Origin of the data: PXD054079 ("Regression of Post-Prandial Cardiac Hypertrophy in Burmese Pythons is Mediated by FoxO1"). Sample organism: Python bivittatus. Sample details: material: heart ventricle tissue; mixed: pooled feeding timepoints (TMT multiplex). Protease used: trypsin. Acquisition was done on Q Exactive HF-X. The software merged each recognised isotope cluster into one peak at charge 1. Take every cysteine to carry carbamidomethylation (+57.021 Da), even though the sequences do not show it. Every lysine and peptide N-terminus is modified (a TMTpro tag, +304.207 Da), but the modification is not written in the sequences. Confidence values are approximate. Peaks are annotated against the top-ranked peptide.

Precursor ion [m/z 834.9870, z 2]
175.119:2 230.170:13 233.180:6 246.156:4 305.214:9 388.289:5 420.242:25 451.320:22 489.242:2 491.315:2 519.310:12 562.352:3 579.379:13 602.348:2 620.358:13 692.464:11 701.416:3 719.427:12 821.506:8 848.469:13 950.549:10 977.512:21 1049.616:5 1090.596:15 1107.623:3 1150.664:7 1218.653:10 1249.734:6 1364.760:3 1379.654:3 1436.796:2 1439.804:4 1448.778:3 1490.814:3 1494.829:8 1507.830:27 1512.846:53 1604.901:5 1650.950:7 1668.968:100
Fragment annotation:
| m/z | ion |
|---|---|
| 305.214 | intact tag |
| 420.242 | b1 |
| 451.320 | y1 |
| 491.315 | a2 |
| 519.310 | b2 |
| 562.352 | y2-NH3 |
| 579.379 | y2 |
| 602.348 | b3-H2O |
| 620.358 | b3 |
| 692.464 | y3 |
| 701.416 | b4-H2O |
| 719.427 | b4 |
| 821.506 | y4 |
| 848.469 | b5 |
| 950.549 | y5 |
| 977.512 | b6 |
| 1049.616 | y6 |
| 1090.596 | b7 |
| 1150.664 | y7 |
| 1218.653 | b8 |
| 1249.734 | y8 |
| 1668.968 | p |
Peptide: DVTVEELQK
Confidence in the match: confident
Formula: C61[13C]14H127N13[15N]4O24 | Mass error: +0.2 ppm | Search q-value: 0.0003 | Protein match: NADPH:adrenodoxin oxidoreductase, mitochondrial (FDXR, A0A9F2R5G6) | Precursor neutral mass: 1667.959 Da